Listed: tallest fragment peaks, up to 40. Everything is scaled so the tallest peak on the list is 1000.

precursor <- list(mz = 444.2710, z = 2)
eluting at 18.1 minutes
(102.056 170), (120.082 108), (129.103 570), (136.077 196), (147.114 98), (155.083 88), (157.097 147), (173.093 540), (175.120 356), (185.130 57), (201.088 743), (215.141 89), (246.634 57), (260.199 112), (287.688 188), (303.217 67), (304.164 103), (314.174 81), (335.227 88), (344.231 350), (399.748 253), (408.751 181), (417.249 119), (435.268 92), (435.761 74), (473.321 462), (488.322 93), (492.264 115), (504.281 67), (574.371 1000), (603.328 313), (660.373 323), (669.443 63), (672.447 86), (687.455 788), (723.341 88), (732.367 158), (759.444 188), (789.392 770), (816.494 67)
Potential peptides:
1) AELTGIKR (0.99)
PTMs: none | Formula: C38H70N12O12 | Intensity explained: 59% | Bonds covered: 6 of 7 | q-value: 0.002 | From protein: CO dehydrogenase flavoprotein C-terminal domain (DEACI_0300, A0A8S0W5B7) | Species: Acididesulfobacillus acetoxydans | Measured neutral mass: 886.527 Da | Peptide ends: one end was not made by the enzyme
Labelled peaks: 175.120: y(1); 303.217: y(2); 473.321: y(4); 574.371: y(5); 287.688: y(5)++; 687.455: y(6); 344.231: y(6)++; 816.494: y(7); 408.751: y(7)++; 201.088: b(2); 314.174: b(3); 669.443: y(6)-H2O; 335.227: y(6)-H2O++; 399.748: y(7)-H2O++; 173.093: a(2); 435.268: parent-H2O++; 435.761: parent-NH3++; 215.141: internal LT; 102.056: Imm-E

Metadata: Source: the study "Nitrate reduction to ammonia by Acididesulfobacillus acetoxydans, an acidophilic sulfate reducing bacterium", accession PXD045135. Taxonomy: Acididesulfobacillus acetoxydans. Conditions of this sample: strain: DSM 29876; material: cells; medium: anoxic basal medium with glycerol and yeast extract; time: mid-exponential phase; treatment: nitrate as electron acceptor (20 mM nitrate). The peptides come from proteins digested with trypsin. Instrument used: Orbitrap Exploris 480. Fragmentation used: HCD.